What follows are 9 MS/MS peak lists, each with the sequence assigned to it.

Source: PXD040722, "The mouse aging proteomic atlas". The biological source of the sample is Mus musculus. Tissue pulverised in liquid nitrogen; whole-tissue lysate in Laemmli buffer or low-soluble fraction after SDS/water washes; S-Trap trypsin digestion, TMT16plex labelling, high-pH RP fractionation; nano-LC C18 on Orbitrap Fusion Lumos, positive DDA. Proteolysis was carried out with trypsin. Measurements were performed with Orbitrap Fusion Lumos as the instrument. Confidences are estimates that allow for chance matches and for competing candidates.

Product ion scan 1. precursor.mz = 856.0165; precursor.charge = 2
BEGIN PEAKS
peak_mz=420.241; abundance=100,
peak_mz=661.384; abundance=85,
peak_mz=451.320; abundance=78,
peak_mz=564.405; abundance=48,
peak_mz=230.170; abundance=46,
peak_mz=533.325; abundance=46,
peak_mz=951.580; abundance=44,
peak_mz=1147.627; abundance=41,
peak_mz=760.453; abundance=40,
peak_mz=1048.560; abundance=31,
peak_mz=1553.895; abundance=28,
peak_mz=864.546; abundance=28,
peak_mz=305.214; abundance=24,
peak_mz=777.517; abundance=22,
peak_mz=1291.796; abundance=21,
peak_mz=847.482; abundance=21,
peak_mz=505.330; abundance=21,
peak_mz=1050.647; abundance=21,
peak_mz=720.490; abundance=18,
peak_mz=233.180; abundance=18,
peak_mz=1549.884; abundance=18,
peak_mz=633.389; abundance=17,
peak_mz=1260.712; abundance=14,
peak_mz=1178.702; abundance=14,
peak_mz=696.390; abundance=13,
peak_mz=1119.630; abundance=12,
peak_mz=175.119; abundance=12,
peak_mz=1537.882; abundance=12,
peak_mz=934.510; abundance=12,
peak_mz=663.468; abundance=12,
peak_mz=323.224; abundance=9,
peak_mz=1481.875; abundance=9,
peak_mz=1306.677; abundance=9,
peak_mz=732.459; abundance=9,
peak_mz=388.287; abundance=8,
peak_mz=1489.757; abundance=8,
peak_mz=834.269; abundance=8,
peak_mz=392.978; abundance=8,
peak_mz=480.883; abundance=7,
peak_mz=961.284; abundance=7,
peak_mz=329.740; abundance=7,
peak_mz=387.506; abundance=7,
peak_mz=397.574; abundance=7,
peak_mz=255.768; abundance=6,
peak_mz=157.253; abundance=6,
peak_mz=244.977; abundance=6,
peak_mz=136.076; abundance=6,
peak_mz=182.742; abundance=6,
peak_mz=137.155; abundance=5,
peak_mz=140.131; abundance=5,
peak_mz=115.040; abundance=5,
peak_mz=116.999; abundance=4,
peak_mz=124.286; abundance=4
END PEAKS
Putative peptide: [+304.2071]-DIQVSSGGVLK[+304.2071]
Reliability: 0.99
Peak identities:
* 451.320 = y1
* 564.405 = y2
* 663.468 = y3
* 720.490 = y4
* 777.517 = y5
* 864.546 = y6
* 951.580 = y7
* 1050.647 = y8
* 1178.702 = y9
* 1291.796 = y10
* 420.241 = b1
* 533.325 = b2
* 661.384 = b3
* 760.453 = b4
* 847.482 = b5
* 934.510 = b6
* 1048.560 = b8
* 1147.627 = b9
* 1260.712 = b10
* 505.330 = a2
* 633.389 = a3
* 732.459 = a4
* 1119.630 = a9
* 305.214 = tag ion

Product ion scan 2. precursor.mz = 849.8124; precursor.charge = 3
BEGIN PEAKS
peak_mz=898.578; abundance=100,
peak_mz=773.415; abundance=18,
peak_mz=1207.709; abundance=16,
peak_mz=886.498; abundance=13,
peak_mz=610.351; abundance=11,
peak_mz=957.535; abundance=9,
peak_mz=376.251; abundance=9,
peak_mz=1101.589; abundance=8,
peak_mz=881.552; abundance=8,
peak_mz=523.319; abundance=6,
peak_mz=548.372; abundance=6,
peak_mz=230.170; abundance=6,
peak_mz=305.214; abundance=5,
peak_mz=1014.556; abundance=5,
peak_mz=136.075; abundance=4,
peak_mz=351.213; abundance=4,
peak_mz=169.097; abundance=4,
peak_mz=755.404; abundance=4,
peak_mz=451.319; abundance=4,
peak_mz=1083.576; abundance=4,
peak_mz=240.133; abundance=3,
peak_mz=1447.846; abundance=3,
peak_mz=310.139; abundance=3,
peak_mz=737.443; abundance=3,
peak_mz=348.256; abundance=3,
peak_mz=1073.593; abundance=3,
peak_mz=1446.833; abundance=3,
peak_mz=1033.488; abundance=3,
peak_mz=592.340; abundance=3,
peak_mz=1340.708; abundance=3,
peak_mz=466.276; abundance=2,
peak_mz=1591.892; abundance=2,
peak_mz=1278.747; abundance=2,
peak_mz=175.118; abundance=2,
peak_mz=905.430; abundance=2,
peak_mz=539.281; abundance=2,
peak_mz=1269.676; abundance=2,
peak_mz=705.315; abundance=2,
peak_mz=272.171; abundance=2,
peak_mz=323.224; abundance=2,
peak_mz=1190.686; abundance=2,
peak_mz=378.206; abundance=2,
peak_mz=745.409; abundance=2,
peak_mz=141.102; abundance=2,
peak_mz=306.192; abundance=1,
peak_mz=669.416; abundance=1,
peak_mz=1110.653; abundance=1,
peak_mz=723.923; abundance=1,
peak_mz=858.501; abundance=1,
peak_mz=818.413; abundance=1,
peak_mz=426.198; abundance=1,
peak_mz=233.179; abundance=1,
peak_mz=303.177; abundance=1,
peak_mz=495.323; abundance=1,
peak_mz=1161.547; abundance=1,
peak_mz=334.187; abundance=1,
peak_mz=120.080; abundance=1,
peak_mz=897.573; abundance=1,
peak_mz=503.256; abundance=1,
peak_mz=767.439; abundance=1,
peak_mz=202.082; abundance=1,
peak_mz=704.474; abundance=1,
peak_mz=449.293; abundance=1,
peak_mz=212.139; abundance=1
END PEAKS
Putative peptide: [+304.2071]-AFSYLAGSPAAPPDPPRPK[+304.2071]
Reliability: 0.99
Peak identities:
* 451.319 = y1
* 548.372 = y2
* 704.474 = y3
* 898.578 = y5
* 1110.653 = y7
* 1207.709 = y8
* 1278.747 = y9
* 1446.833 = y11
* 723.923 = y11²⁺
* 767.439 = y12²⁺
* 376.251 = b1
* 523.319 = b2
* 610.351 = b3
* 773.415 = b4
* 886.498 = b5
* 957.535 = b6
* 1014.556 = b7
* 1101.589 = b8
* 1269.676 = b10
* 1340.708 = b11
* 881.552 = y5-NH3
* 1190.686 = y8-NH3
* 592.340 = b3-H2O
* 755.404 = b4-H2O
* 1083.576 = b8-H2O
* 348.256 = a1
* 495.323 = a2
* 858.501 = a5
* 1073.593 = a8
* 141.102 = internal PA-CO
* 169.097 = internal PA
* 240.133 = internal PAA
* 310.139 = internal PPD
* 351.213 = internal PPR
* 120.080 = immonium F
* 136.075 = immonium Y
* 305.214 = tag ion
* 1447.846 = y11 13C

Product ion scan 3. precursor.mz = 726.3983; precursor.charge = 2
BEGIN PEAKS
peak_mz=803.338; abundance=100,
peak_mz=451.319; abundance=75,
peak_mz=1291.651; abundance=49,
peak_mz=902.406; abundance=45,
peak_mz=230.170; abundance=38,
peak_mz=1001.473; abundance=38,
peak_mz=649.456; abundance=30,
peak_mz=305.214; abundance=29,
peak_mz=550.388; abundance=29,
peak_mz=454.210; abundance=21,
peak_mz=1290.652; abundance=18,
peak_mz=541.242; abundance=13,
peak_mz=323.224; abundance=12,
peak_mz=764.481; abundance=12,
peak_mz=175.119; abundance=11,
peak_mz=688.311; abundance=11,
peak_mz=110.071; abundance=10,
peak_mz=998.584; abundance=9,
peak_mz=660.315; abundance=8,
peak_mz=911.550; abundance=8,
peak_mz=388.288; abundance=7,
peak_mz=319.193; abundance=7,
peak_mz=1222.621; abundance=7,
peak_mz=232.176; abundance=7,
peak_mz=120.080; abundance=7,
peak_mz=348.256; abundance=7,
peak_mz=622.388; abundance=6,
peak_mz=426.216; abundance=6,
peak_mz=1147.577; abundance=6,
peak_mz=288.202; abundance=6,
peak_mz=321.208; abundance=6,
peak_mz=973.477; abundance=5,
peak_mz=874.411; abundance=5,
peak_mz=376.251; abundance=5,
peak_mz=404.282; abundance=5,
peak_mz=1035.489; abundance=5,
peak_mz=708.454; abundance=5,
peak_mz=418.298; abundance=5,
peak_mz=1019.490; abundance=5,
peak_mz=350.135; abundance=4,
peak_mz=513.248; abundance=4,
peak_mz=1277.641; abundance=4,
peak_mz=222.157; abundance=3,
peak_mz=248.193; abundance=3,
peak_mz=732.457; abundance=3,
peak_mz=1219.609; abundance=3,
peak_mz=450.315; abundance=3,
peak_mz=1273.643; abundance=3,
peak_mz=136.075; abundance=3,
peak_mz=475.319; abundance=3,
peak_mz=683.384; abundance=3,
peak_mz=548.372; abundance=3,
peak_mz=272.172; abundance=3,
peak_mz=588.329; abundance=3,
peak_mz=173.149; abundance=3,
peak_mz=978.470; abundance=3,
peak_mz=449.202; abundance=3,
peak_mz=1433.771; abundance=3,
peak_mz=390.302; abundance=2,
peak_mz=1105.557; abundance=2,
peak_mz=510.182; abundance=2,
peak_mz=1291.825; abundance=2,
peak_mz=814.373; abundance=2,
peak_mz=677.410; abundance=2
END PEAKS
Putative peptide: [+304.2071]-C[+45.9877]SFDVVK[+304.2071]
Reliability: 0.90
Peak identities:
* 451.319 = y1
* 550.388 = y2
* 649.456 = y3
* 764.481 = y4
* 911.550 = y5
* 998.584 = y6
* 454.210 = b1
* 541.242 = b2
* 688.311 = b3
* 803.338 = b4
* 902.406 = b5
* 1001.473 = b6
* 426.216 = a1
* 513.248 = a2
* 660.315 = a3
* 874.411 = a5
* 973.477 = a6
* 350.135 = internal SFD
* 449.202 = internal SFDV
* 120.080 = immonium F
* 305.214 = tag ion

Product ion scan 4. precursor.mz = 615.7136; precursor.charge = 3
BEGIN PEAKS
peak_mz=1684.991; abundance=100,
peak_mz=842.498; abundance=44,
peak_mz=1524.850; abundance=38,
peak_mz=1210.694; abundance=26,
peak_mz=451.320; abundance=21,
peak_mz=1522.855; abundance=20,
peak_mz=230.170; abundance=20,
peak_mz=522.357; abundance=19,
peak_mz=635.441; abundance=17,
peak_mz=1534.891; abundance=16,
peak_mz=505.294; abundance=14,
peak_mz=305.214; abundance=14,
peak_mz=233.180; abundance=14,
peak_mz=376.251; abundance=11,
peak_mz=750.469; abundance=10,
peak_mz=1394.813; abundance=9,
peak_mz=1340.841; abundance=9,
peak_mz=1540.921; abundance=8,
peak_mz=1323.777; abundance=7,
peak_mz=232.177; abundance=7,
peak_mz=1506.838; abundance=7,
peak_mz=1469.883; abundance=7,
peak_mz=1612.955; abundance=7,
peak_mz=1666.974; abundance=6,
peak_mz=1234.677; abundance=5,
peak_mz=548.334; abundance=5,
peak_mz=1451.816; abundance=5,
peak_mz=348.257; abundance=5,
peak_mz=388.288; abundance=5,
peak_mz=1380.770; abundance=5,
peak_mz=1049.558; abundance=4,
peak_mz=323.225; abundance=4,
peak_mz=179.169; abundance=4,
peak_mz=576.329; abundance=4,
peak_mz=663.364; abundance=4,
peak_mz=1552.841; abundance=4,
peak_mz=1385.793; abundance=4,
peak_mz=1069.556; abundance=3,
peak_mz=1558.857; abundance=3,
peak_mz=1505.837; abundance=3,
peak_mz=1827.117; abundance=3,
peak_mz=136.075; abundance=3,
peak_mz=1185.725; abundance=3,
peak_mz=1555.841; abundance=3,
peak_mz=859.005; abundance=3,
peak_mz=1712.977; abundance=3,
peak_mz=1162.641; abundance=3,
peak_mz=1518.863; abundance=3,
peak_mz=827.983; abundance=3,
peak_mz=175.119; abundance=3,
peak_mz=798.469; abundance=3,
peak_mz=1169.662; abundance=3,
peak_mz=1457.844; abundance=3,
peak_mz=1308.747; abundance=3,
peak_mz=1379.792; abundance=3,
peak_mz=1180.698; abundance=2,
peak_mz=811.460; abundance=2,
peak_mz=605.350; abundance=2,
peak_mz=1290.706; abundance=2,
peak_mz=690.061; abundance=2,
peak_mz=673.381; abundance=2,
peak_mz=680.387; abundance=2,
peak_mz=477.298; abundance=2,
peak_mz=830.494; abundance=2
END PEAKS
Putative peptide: [+304.2071]-AEASK[+304.2071]DIAK[+304.2071]
Reliability: 0.99
Peak identities:
* 451.320 = y1
* 522.357 = y2
* 635.441 = y3
* 750.469 = y4
* 1340.841 = y7
* 1469.883 = y8
* 376.251 = b1
* 505.294 = b2
* 576.329 = b3
* 663.364 = b4
* 548.334 = b5²⁺
* 1210.694 = b6
* 1323.777 = b7
* 1394.813 = b8
* 348.257 = a1
* 477.298 = a2
* 305.214 = tag ion

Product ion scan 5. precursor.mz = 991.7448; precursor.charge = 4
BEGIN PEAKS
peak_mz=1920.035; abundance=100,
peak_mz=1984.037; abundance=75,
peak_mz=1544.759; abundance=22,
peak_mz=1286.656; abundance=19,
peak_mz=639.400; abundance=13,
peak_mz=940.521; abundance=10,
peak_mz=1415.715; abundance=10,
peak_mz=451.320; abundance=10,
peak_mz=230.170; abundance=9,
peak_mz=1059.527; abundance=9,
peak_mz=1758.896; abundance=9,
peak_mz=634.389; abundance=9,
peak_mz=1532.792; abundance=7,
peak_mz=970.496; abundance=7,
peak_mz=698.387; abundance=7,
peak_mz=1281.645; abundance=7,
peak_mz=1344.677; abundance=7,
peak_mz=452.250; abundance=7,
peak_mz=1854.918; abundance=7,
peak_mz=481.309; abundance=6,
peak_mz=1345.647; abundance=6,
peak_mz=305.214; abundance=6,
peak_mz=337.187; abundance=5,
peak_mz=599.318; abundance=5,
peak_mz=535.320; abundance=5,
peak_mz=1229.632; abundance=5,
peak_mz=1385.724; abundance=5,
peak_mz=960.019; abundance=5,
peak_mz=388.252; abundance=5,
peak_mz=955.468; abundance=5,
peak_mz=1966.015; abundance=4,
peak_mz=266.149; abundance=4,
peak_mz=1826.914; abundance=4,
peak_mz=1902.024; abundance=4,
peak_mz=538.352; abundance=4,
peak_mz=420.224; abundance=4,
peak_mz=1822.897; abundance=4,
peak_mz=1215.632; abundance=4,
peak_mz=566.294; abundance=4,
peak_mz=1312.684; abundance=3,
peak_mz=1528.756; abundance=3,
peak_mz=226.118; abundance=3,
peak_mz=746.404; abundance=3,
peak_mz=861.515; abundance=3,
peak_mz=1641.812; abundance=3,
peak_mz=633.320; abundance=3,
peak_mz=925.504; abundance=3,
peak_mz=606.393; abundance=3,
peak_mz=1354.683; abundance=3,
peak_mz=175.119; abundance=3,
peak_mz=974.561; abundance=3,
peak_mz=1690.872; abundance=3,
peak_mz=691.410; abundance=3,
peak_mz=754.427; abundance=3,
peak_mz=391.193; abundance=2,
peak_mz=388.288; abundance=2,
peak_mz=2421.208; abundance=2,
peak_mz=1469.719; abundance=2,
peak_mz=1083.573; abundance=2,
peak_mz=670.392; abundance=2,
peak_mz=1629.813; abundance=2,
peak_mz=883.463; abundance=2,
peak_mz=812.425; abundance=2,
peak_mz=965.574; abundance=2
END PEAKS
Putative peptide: [+304.2071]-K[+304.2071]C[+45.9877]EAEEAEPPAATQPQTSETQISHLLESER
Reliability: 0.90
Peak identities:
* 175.119 = y1
* 391.193 = y3
* 633.320 = y5
* 746.404 = y6
* 883.463 = y7
* 970.496 = y8
* 1083.573 = y9
* 1312.684 = y11
* 1528.756 = y13
* 1629.813 = y14
* 1854.918 = y16
* 1215.632 = b5
* 1344.677 = b6
* 1415.715 = b7
* 1544.759 = b8
* 1641.812 = b9
* 599.318 = b5-H2O²⁺
* 305.214 = tag ion

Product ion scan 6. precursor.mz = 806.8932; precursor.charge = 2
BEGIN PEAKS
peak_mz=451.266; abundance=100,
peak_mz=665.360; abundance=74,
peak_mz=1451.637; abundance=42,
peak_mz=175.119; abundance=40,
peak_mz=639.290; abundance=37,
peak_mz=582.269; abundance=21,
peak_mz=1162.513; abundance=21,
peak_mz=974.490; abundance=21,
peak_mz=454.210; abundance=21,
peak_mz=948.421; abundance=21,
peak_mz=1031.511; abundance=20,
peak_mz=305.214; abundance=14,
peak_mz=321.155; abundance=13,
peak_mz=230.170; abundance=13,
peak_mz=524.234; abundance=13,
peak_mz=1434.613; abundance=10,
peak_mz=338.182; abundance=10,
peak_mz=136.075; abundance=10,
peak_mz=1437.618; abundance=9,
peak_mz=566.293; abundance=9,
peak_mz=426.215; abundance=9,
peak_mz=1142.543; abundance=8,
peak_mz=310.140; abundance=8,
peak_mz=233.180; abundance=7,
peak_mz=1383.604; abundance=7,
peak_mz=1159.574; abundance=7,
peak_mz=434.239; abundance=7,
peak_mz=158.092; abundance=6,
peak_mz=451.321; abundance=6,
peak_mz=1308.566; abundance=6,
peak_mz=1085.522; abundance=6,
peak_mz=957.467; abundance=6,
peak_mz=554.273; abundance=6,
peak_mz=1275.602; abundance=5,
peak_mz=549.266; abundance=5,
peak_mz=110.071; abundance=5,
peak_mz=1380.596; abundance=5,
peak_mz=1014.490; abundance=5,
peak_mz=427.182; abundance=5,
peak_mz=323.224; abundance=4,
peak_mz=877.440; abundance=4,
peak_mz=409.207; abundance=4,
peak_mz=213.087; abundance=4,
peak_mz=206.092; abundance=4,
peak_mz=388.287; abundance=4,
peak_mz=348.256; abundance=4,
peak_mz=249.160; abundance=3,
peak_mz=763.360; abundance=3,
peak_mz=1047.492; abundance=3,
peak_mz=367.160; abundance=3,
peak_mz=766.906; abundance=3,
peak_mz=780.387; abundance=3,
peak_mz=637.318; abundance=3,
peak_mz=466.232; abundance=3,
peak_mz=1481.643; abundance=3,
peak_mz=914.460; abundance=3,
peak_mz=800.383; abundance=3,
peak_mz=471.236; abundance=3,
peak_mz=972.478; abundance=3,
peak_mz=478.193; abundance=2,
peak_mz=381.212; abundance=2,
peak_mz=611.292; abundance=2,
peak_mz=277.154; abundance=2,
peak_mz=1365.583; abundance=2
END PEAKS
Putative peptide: [+304.2071]-C[+45.9877]QGPPDVDLYR
Reliability: 0.90
Peak identities:
* 175.119 = y1
* 338.182 = y2
* 451.266 = y3
* 566.293 = y4
* 665.360 = y5
* 780.387 = y6
* 877.440 = y7
* 974.490 = y8
* 1031.511 = y9
* 1159.574 = y10
* 454.210 = b1
* 582.269 = b2
* 639.290 = b3
* 948.421 = b6
* 1047.492 = b7
* 1162.513 = b8
* 1275.602 = b9
* 158.092 = y1-NH3
* 321.155 = y2-NH3
* 434.239 = y3-NH3
* 549.266 = y4-NH3
* 763.360 = y6-NH3
* 957.467 = y8-NH3
* 1014.490 = y9-NH3
* 1142.543 = y10-NH3
* 426.215 = a1
* 554.273 = a2
* 611.292 = a3
* 213.087 = internal PD
* 249.160 = internal LY-CO
* 277.154 = internal LY
* 310.140 = internal PPD
* 367.160 = internal GPPD
* 409.207 = internal PPDV
* 427.182 = internal PDVD
* 524.234 = internal PPDVD
* 637.318 = internal PPDVDL
* 136.075 = immonium Y
* 305.214 = tag ion

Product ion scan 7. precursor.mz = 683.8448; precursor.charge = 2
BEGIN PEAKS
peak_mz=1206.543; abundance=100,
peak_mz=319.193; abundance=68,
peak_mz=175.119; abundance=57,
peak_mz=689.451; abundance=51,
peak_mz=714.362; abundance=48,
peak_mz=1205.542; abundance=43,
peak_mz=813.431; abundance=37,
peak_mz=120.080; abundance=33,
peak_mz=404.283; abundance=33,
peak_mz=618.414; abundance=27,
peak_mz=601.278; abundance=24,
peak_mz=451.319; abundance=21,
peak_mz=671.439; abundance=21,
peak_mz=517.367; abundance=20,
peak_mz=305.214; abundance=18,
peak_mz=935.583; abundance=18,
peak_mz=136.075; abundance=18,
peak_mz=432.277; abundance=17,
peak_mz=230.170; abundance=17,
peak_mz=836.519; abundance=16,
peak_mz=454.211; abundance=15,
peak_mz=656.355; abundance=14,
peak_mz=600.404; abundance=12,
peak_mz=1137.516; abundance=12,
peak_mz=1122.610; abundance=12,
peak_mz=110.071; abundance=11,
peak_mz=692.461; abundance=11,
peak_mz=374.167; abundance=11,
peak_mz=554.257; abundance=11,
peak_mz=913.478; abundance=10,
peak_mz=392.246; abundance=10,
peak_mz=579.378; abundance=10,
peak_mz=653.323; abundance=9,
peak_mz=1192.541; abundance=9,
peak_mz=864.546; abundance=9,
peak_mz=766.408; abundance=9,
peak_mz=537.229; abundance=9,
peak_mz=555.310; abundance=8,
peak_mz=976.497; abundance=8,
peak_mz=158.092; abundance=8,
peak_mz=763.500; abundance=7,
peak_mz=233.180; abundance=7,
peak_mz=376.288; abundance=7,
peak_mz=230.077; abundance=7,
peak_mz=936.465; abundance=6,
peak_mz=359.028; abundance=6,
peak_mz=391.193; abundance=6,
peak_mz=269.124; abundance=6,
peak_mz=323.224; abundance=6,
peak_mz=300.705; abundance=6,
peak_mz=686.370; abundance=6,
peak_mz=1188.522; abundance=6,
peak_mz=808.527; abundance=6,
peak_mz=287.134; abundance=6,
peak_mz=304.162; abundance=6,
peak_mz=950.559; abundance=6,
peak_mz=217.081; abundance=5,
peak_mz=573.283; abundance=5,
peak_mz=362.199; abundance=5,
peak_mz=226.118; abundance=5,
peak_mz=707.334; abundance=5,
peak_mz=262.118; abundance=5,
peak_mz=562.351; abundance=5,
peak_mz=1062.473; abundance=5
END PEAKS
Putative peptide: [+304.2071]-C[+45.9877]FLVYSER
Reliability: 0.90
Peak identities:
* 175.119 = y1
* 304.162 = y2
* 391.193 = y3
* 554.257 = y4
* 653.323 = y5
* 766.408 = y6
* 913.478 = y7
* 454.211 = b1
* 601.278 = b2
* 714.362 = b3
* 813.431 = b4
* 976.497 = b5
* 158.092 = y1-NH3
* 287.134 = y2-NH3
* 374.167 = y3-NH3
* 537.229 = y4-NH3
* 573.283 = a2
* 686.370 = a3
* 120.080 = immonium F
* 136.075 = immonium Y
* 305.214 = tag ion

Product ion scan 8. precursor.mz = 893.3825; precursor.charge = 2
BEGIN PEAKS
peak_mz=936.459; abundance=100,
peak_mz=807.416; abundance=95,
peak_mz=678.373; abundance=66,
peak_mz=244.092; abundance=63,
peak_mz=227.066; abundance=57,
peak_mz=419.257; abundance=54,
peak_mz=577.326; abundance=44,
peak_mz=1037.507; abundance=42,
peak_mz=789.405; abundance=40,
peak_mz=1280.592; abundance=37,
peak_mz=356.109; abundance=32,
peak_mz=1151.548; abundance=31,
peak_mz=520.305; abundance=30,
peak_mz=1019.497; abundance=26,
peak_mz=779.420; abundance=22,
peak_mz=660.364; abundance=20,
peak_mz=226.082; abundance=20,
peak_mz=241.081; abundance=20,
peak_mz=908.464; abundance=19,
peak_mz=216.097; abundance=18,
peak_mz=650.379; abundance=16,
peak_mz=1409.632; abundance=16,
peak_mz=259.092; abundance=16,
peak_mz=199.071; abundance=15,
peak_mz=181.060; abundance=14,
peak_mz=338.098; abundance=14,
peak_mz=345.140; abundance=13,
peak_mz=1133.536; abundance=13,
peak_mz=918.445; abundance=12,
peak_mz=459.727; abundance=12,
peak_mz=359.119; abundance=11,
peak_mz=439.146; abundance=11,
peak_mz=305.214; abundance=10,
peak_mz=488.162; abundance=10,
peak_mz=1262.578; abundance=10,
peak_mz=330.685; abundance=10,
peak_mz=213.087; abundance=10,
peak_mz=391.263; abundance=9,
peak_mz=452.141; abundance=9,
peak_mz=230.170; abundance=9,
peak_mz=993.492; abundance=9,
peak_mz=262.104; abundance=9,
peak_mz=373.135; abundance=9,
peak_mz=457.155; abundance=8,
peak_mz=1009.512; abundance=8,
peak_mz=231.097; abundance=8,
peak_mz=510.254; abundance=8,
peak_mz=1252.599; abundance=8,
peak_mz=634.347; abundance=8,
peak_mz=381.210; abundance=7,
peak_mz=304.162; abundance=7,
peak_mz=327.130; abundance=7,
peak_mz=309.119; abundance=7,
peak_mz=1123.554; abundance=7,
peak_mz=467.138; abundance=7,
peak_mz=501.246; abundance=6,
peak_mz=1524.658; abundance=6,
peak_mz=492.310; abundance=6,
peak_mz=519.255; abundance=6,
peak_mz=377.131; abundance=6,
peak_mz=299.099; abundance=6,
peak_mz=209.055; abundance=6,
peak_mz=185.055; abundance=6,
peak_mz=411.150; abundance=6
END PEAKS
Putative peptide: [+304.2071]-NTGTEETNEEDEN
Reliability: 0.99
Peak identities:
* 262.104 = y2
* 377.131 = y3
* 419.257 = b1
* 520.305 = b2
* 577.326 = b3
* 678.373 = b4
* 807.416 = b5
* 936.459 = b6
* 1037.507 = b7
* 1151.548 = b8
* 1280.592 = b9
* 1409.632 = b10
* 1524.658 = b11
* 244.092 = y2-H2O
* 359.119 = y3-H2O
* 488.162 = y4-H2O
* 660.364 = b4-H2O
* 789.405 = b5-H2O
* 918.445 = b6-H2O
* 1019.497 = b7-H2O
* 1133.536 = b8-H2O
* 1262.578 = b9-H2O
* 391.263 = a1
* 492.310 = a2
* 650.379 = a4
* 779.420 = a5
* 908.464 = a6
* 1009.512 = a7
* 1123.554 = a8
* 1252.599 = a9
* 213.087 = internal TE-H2O
* 216.097 = internal TN
* 231.097 = internal TE
* 241.081 = internal EE-H2O
* 259.092 = internal EE
* 327.130 = internal ETN-H2O
* 345.140 = internal ETN
* 373.135 = internal NEE
* 305.214 = tag ion

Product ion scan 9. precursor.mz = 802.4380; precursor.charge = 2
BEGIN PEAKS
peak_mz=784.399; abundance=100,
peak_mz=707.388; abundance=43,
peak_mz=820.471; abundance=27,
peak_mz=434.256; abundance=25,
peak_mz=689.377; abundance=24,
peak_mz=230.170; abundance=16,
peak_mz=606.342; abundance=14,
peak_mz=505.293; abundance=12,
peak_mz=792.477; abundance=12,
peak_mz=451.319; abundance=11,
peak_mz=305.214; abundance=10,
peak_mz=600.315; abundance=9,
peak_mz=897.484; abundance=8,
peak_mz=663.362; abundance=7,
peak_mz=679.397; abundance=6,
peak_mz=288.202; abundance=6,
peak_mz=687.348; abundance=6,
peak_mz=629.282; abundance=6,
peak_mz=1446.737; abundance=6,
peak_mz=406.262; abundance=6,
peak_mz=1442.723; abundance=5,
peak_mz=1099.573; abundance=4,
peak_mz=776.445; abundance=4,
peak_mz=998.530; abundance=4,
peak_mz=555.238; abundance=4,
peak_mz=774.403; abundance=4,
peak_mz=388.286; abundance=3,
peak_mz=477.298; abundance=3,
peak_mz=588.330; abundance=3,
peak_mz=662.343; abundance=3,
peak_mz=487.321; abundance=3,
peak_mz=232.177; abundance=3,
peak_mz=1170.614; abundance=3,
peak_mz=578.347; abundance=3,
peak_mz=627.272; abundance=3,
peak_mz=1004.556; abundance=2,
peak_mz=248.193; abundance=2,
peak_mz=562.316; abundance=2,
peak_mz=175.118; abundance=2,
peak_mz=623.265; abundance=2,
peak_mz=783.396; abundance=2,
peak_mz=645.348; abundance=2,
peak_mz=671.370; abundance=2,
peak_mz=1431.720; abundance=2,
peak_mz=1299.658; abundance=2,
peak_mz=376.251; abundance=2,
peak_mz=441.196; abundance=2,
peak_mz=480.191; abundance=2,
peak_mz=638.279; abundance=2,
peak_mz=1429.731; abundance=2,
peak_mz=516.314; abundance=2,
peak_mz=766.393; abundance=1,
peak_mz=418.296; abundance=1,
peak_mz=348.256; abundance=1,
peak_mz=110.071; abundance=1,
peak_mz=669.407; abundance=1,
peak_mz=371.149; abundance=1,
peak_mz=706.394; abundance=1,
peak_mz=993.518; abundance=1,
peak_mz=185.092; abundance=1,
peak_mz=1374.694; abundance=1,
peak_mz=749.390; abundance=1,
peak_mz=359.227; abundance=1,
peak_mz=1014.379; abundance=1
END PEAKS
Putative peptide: [+304.2071]-EATTIPSC[+45.9877]K[+304.2071]
Reliability: 0.90
Peak identities:
* 451.319 = y1
* 600.315 = y2
* 687.348 = y3
* 784.399 = y4
* 897.484 = y5
* 998.530 = y6
* 1099.573 = y7
* 1170.614 = y8
* 434.256 = b1
* 505.293 = b2
* 606.342 = b3
* 707.388 = b4
* 820.471 = b5
* 1004.556 = b7
* 766.393 = y4-H2O
* 588.330 = b3-H2O
* 689.377 = b4-H2O
* 406.262 = a1
* 477.298 = a2
* 578.347 = a3
* 679.397 = a4
* 792.477 = a5
* 185.092 = internal PS
* 305.214 = tag ion